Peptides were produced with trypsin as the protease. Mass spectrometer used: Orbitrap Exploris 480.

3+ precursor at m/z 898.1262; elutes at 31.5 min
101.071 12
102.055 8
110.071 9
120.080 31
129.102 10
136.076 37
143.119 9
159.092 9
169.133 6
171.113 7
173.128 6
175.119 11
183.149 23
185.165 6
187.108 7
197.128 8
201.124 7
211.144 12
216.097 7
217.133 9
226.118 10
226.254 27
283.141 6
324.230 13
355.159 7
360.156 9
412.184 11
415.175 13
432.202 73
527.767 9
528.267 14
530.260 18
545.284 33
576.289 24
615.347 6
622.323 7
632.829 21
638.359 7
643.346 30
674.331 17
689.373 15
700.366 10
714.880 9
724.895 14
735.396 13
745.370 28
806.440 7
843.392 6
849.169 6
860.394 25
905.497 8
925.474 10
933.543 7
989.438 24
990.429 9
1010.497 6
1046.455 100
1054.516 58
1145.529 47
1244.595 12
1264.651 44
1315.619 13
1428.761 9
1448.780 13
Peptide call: APFDVIGPQEPILAVVGEDAELPC[Carbamidomethyl]R, probability 0.98
PTMs: carbamidomethylation on C24; Elemental formula: C120H190N30O38S; Termini: one end was not made by the enzyme
Assignments:
101.071 12 immonium Q
102.055 8 immonium E
110.071 9 unassigned
120.080 31 immonium F
129.102 10 unassigned
136.076 37 unassigned
143.119 9 int(IG-CO)
159.092 9 unassigned
169.133 6 unassigned
171.113 7 int(IG)
173.128 6 unassigned
175.119 11 y1
183.149 23 int(PI-CO)
185.165 6 unassigned
187.108 7 unassigned
197.128 8 unassigned
201.124 7 unassigned
211.144 12 int(PI)
216.097 7 unassigned
217.133 9 unassigned
226.118 10 int(PQ)
226.254 27 unassigned
283.141 6 int(GPQ)
324.230 13 int(PIL)
355.159 7 int(PQE)
360.156 9 int(PFD)
412.184 11 int(GPQE)
415.175 13 y3-NH3
432.202 73 y3
527.767 9 unassigned
528.267 14 y4-NH3
530.260 18 b5
545.284 33 y4
576.289 24 unassigned
615.347 6 a6
622.323 7 unassigned
632.829 21 unassigned
638.359 7 unassigned
643.346 30 b6
674.331 17 y5
689.373 15 unassigned
700.366 10 b7
714.880 9 unassigned
724.895 14 unassigned
735.396 13 unassigned
745.370 28 y6
806.440 7 unassigned
843.392 6 unassigned
849.169 6 unassigned
860.394 25 y7
905.497 8 unassigned
925.474 10 b9
933.543 7 unassigned
989.438 24 y8
990.429 9 unassigned
1010.497 6 unassigned
1046.455 100 y9
1054.516 58 b10
1145.529 47 y10
1244.595 12 y11
1264.651 44 b12
1315.619 13 y12
1428.761 9 unassigned
1448.780 13 b14